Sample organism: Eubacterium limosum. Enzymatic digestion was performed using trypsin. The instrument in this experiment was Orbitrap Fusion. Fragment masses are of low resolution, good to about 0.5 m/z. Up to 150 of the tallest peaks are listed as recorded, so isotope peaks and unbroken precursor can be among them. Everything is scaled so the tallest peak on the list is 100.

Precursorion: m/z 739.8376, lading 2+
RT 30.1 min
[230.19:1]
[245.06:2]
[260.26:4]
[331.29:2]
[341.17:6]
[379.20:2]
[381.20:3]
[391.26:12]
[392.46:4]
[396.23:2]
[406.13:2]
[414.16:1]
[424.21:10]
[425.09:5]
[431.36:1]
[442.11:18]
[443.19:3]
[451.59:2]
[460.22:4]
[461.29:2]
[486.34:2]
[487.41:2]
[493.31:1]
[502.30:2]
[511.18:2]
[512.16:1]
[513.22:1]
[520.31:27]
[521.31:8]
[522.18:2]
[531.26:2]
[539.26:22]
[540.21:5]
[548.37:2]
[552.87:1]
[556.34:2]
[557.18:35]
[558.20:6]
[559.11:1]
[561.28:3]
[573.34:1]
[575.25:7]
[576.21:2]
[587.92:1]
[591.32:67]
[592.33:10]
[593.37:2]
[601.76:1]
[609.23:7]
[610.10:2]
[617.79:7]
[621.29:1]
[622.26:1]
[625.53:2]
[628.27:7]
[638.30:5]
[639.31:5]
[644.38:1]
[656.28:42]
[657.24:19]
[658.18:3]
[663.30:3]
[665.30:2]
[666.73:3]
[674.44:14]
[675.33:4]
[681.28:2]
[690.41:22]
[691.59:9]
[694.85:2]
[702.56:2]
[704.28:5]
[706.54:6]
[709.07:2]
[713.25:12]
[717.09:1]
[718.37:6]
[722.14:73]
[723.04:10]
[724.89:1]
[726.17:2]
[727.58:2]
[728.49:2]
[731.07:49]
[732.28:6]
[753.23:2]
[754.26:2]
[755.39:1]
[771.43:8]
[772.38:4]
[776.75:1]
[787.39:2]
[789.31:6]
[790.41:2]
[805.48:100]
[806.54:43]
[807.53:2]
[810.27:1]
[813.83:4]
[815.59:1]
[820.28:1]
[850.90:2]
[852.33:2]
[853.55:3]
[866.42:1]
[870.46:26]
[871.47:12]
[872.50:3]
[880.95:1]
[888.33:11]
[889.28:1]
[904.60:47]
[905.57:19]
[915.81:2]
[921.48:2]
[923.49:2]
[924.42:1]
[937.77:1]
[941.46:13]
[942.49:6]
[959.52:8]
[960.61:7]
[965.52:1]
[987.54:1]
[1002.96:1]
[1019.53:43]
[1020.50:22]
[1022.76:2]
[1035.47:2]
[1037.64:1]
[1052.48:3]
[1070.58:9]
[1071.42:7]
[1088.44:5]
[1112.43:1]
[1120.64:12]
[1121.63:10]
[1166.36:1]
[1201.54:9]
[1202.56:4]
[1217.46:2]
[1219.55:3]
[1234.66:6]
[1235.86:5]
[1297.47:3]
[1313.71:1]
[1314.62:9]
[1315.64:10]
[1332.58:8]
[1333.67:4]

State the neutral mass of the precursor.
Take the m/z, subtract 1.00728, multiply what remains by 2, and you get 1477.661 Da.

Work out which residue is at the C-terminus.
Lysine [K].

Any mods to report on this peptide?
Nope.

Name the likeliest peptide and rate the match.
EDNTDVDVAEMLK, high, 99%

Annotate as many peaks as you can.
805.48 [y7]; 591.32 [y5]; 731.07 [precursor-H2O++]; 904.60 [y8]; 806.54 [y7 isotope]; 1019.53 [y9]; 656.28 [b6-H2O]; 557.18 [b5-H2O]; 520.31 [y4]; 870.46 [b8-H2O]; 1020.50 [y9 isotope]; 690.41 [y6]; 905.57 [y8 isotope]; 442.11 [b4-H2O]; 941.46 [b9-H2O]; 871.47 [b8-H2O isotope]; 1120.64 [y10]; 391.26 [y3]; 888.33 [b8]; 1121.63 [y10 isotope]; 1315.64 [b12-NH3]; 592.33 [y5 isotope]; 691.59 [y6 isotope]; 1201.54 [b11-H2O]; 1314.62 [b12-H2O]; 959.52 [b9]; 1332.58 [b12]; 521.31 [y4 isotope]; 575.25 [b5]; 617.79 [y11++]; 1234.66 [y11]; 789.31 [b7]; 341.17 [b3-H2O]; 1235.86 [y11 isotope]; 1088.44 [b10]; 460.22 [b4]; 1333.67 [b12 isotope]; 260.26 [y2]; 1219.55 [b11]; 787.39 [y7-H2O]; 576.21 [b5 isotope]; 245.06 [b2]; 461.29 [b4 isotope]; 790.41 [b7 isotope]; 889.28 [b8 isotope]

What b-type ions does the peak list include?
b2, b4, b5, b7, b8, b9, b10, b11 and b12.

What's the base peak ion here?
The identity of the m/z 805.48 peak is y7: the last 7 residues (DVAEMLK), charge 1+.

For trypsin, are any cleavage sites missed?
There are none.

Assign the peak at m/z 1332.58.
Ion b12 is the peak at m/z 1332.58: the first 12 residues (EDNTDVDVAEML), charge 1+.